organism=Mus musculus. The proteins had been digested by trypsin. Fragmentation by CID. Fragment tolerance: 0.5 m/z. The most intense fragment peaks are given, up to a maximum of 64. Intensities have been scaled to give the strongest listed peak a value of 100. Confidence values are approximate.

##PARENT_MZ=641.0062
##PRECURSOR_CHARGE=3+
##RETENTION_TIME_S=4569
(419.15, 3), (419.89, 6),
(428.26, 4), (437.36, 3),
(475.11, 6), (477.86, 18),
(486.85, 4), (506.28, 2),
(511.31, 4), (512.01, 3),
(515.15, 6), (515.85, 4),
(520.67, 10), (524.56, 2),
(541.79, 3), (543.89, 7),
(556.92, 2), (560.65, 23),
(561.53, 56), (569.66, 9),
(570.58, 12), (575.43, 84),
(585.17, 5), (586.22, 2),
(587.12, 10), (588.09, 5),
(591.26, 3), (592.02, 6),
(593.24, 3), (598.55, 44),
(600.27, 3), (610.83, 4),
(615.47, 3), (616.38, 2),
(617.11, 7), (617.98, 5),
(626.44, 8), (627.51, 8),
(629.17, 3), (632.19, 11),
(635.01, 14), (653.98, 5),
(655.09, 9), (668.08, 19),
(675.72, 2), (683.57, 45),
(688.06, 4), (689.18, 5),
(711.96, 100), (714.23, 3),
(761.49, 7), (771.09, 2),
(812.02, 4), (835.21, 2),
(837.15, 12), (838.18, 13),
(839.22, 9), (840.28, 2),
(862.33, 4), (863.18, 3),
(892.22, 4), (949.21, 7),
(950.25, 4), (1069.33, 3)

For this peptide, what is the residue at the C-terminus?
The residue is arginine (R).

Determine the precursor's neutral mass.
1919.997 Da; that is (m/z − 1.00728) times 3.

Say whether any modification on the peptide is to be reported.
Yes. Modification list: a TMT 6/10/11-plex tag on the N-terminus.

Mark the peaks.
- 587.12: y5
- 575.43: y11++
- 632.19: y12++ +L
- 668.08: b11++
- 635.01: precursor-H2O+++
- 588.09: y5 iso1

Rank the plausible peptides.
- [TMT6plex]-DVTNLTVGGFTPMSPR, probability 99%

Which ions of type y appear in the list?
y5, y11 and y12.

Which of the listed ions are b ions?
b11.